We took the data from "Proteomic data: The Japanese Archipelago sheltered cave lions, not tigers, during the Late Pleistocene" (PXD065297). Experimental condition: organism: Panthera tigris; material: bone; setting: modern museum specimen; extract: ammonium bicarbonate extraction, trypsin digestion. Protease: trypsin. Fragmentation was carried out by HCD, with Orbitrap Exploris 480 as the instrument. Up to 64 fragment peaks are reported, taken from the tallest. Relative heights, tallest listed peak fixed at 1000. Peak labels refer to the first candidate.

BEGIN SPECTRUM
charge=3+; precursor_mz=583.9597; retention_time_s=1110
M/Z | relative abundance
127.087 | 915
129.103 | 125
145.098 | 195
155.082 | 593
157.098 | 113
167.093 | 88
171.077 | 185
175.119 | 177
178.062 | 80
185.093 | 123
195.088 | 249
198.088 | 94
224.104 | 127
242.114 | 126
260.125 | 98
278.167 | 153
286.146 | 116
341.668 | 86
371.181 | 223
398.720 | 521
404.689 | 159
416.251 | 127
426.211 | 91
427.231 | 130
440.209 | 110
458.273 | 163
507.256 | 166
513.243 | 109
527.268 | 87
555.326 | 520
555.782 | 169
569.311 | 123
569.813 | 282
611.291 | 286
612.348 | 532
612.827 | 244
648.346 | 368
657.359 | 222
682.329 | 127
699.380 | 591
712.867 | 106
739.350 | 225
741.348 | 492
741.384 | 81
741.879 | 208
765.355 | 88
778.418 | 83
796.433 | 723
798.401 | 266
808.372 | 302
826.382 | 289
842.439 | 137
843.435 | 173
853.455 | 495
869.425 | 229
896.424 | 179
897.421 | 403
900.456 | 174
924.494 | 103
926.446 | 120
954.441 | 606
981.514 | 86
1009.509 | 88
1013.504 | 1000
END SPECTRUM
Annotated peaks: 127.087 is internal GP-CO, 155.082 is internal GP, 157.098 is internal PS-CO, 171.077 is internal P[+15.9949]G, 175.119 is y(1), 185.093 is internal PS, 224.104 is internal GPS-H2O, 242.114 is internal GPS, 278.167 is y(5)(2+), 341.668 is b(7)(2+), 398.720 is y(8)(2+), 404.689 is b(9)-H2O(2+), 427.231 is y(9)(2+), 440.209 is b(10)-H2O(2+), 458.273 is y(4), 555.326 is y(5), 611.291 is b(6), 612.348 is y(6), 682.329 is b(7), 699.380 is y(7), 739.350 is b(8), 778.418 is y(8)-H2O, 796.433 is y(8), 808.372 is b(9)-H2O, 826.382 is b(9), 853.455 is y(9), 869.425 is a(10), 897.421 is b(10), 924.494 is y(10), 926.446 is a(11), 954.441 is b(11)
Proposed peptide: RGPNGEAGSAGPSGPP[+15.9949]GLR, probability 0.70